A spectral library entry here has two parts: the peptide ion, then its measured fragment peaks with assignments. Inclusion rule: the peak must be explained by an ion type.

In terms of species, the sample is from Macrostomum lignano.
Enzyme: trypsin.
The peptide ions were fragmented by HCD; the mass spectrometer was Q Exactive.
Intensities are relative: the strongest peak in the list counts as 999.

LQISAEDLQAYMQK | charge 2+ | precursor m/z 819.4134
101.072 112 Imm-Q
129.103 129 y1-H2O
130.087 50 y1-NH3
136.076 125 Imm-Y
147.113 75 y1
159.077 48 internal-SA
173.129 41 internal-IS-CO
201.123 87 internal-IS
214.155 95 a2
225.124 238 b2-NH3
242.150 999 b2
257.161 53 y2-H2O
258.145 103 y2-NH3
260.107 48 internal-MQ
275.172 78 y2
288.120 40 internal-SAE
355.234 54 b3
406.212 139 y3
569.276 124 y4
640.313 160 y5
768.369 71 y6
881.456 53 y7
996.486 54 y8
1125.522 67 y9
1196.559 55 y10
1283.596 185 y11
1396.680 115 y12
Estimated confidence: 99%

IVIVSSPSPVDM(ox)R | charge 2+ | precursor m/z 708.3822
175.119 183 y1
185.165 744 a2
213.160 999 b2
258.156 162 y2-CH4SO
312.228 42 internal-VIV
322.154 173 y2
326.244 292 b3
633.302 43 y5
753.390 229 y7-CH4SO
817.388 207 y7
840.421 107 y8-CH4SO
904.420 73 y8
927.454 233 y9-CH4SO
991.452 183 y9
1026.521 130 y10-CH4SO
1090.521 77 y10
1139.606 55 y11-CH4SO
Estimated confidence: 99%

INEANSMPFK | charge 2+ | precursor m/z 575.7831
102.056 76 Imm-E
120.081 141 Imm-F
129.103 381 y1-H2O
130.087 124 y1-NH3
147.113 283 y1
200.140 79 a2
211.108 147 b2-NH3
228.134 284 b2
294.181 132 y2
315.130 72 internal-NEA
340.150 84 b3-NH3
357.177 81 b3
373.224 52 y3-H2O
391.234 999 y3
522.274 110 y4
609.308 101 y5
723.350 164 y6
794.387 199 y7
923.429 210 y8
1020.450 51 y9-NH3
1037.474 179 y9
Estimated confidence: 99%

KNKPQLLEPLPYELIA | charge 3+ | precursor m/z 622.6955
101.072 199 Imm-Q
102.056 490 Imm-E
136.076 770 Imm-Y
203.139 677 y2
226.119 505 b2-NH3
243.145 147 b2
476.286 178 b8²⁺
524.812 360 b9²⁺
572.347 149 b10-H2O²⁺
581.355 999 b10²⁺
629.879 251 b11²⁺
711.410 174 b12²⁺
775.930 307 b13²⁺
951.556 212 b8
1161.697 386 b10
Estimated confidence: 99%

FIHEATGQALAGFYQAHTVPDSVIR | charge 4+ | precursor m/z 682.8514
101.072 149 Imm-Q
110.072 469 Imm-H
120.081 999 Imm-F
129.066 93 internal-AG
136.076 562 Imm-Y
141.066 56 internal-TG-H2O
157.134 244 internal-AL-CO
159.076 62 internal-TG
175.119 279 y1
185.129 101 internal-AL
186.088 134 internal-GQ
209.103 76 internal-AH
213.087 56 internal-PD
233.165 108 a2
239.115 97 internal-HT
242.150 59 internal-LAG
251.150 55 internal-IH
267.109 112 internal-HE
276.134 96 internal-AGF
292.128 153 internal-YQ
398.218 184 b3
439.196 75 internal-FYQ
442.716 88 b8²⁺
474.303 381 y4
478.237 88 b9²⁺
503.276 69 y9-H2O²⁺
512.279 67 y9²⁺
527.262 148 b4
589.329 62 y5
598.298 135 b5
686.384 501 y6
693.364 83 y12²⁺
699.347 116 b6
738.357 69 b7-H2O
756.366 66 b7
785.454 137 y7
795.407 209 y14²⁺
821.917 69 y15-H2O²⁺
830.927 183 y15²⁺
884.427 205 b8
886.502 256 y8
955.465 280 b9
1023.559 182 y9
1094.596 136 y10
Estimated confidence: 99%